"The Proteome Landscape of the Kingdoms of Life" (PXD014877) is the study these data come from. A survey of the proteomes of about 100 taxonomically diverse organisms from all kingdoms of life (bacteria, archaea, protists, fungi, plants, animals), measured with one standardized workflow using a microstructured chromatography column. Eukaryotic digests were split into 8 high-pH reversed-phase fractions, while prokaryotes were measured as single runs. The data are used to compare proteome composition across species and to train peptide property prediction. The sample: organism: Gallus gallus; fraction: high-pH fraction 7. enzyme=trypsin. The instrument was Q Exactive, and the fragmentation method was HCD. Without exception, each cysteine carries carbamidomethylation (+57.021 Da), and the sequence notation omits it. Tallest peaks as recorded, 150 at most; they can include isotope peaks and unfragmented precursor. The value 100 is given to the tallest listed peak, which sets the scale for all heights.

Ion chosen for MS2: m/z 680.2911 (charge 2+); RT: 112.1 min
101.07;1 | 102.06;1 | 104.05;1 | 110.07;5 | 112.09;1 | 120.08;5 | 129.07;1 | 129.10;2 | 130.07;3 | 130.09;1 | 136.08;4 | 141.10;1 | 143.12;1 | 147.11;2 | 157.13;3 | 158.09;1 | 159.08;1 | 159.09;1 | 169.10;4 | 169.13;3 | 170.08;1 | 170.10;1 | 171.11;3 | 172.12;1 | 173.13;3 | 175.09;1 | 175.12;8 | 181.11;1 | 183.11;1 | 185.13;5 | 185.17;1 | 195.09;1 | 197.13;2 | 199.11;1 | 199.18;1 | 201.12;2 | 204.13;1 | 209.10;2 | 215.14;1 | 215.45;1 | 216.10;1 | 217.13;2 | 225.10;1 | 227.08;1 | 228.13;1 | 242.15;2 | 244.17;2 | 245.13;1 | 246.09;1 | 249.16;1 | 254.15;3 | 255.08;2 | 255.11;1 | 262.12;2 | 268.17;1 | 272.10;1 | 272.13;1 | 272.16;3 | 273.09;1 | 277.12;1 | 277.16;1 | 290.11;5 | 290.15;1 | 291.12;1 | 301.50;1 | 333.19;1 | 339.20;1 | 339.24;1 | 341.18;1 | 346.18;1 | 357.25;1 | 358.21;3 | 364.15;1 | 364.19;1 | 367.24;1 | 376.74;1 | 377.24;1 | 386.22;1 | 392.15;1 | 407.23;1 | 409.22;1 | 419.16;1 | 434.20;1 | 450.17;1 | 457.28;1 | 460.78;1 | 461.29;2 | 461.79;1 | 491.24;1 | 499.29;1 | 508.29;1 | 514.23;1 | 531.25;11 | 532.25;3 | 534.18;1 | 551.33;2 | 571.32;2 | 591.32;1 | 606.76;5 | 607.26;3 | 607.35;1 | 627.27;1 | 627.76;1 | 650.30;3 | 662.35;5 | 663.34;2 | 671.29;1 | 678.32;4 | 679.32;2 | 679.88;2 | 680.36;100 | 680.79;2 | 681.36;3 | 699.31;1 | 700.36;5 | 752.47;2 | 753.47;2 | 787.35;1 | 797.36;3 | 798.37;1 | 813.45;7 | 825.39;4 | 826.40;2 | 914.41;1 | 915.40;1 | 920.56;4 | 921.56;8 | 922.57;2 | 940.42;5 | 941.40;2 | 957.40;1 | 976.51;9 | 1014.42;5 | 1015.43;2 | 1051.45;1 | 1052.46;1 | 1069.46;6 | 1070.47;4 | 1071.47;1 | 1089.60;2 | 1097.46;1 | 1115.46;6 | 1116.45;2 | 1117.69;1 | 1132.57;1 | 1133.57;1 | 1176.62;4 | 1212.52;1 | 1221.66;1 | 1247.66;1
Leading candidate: FPTGCFSICDR
Certainty: 0.90
Modifications: only the fixed ones
Theoretical neutral mass: 1358.5747 Da
Precursor error: -5.2 ppm
Cleavages seen: 9 of 10
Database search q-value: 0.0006
Organism: Gallus gallus
Measured neutral mass: 1358.568 Da
Order taken from the database: S7-I8
Peak labels: 175.12 [y1], 290.15 [y2], 450.17 [y3], 650.30 [y5], 797.36 [y6], 957.40 [y7], 1014.42 [y8], 1115.46 [y9], 1212.52 [y10], 606.76 [y10++], 245.13 [b2], 346.18 [b3], 158.09 [y1-NH3], 272.13 [y2-H2O], 1097.46 [y9-H2O], 217.13 [a2], 671.29 [prec-H2O++], 112.09 [immonium R-NH3], 120.08 [immonium F], 607.26 [y10++ 13C], 798.37 [y6 13C]
Likely interfering peptide: LASLYLENVNPK [z=2] - 147.11 [y1], 185.13 [b2], 244.17 [y2], 272.16 [b3], 358.21 [y3], 457.28 [y4], 571.32 [y5], 700.36 [y6], 813.45 [y7], 976.51 [y8], 1089.60 [y9], 1176.62 [y10], 1247.66 [y11]